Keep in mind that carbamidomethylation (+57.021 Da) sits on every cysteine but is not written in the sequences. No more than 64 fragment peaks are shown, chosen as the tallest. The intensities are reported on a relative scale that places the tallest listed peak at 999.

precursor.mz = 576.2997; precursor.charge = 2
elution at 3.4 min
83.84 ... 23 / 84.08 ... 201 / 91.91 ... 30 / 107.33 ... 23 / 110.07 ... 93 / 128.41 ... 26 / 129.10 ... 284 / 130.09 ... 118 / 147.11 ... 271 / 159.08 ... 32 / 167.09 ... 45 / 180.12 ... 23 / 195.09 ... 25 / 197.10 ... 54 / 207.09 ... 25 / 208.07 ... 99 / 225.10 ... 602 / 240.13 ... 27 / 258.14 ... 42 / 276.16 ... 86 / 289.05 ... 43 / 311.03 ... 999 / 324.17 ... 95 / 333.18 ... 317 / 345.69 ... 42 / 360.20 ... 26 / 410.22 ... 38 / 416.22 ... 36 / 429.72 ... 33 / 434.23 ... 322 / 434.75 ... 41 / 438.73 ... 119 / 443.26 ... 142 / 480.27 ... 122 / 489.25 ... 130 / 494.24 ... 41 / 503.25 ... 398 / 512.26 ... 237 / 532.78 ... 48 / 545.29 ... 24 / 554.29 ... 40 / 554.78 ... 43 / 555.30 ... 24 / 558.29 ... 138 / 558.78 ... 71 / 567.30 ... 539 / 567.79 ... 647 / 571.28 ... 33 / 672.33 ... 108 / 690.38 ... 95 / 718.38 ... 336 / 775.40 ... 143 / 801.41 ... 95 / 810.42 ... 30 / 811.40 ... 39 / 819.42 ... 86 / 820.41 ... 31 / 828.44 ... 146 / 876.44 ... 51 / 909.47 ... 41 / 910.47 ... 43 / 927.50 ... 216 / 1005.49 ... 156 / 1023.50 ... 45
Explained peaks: [(147.11, "y1"), (276.16, "y2"), (333.18, "y3"), (434.23, "y4"), (571.28, "y5"), (672.33, "y6"), (828.44, "y7"), (927.50, "y8"), (532.78, "y9++"), (225.10, "b2"), (324.17, "b3"), (480.27, "b4"), (718.38, "b6"), (819.42, "b7"), (410.22, "b7++"), (876.44, "b8"), (438.73, "b8++"), (1005.49, "b9"), (503.25, "b9++"), (129.10, "y1-H2O"), (130.09, "y1-NH3"), (258.14, "y2-H2O"), (810.42, "y7-H2O"), (811.40, "y7-NH3"), (910.47, "y8-NH3"), (207.09, "b2-H2O"), (801.41, "b7-H2O"), (429.72, "b8-H2O++"), (494.24, "b9-H2O++"), (197.10, "a2"), (690.38, "a6"), (567.30, "parent-H2O++"), (567.79, "parent-NH3++"), (159.08, "TG internal"), (84.08, "K-NH3 immonium"), (110.07, "H immonium")]
Best match: SHVRTHTGEK
Probability: 99%
Molecular formula: C47H78N18O16; Theoretical neutral mass: 1150.5843 Da; Observed mass: 1150.585 Da; Residues whose order the peaks leave open: none

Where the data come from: The sample derives from Homo sapiens. Conditions of this sample: strain: U2OS; treatment: hydroxyurea; time: 24 h; extract: His10-SUMO-2 conjugate purification (denaturing). Digestion was done with trypsin. Ion dissociation was performed by HCD.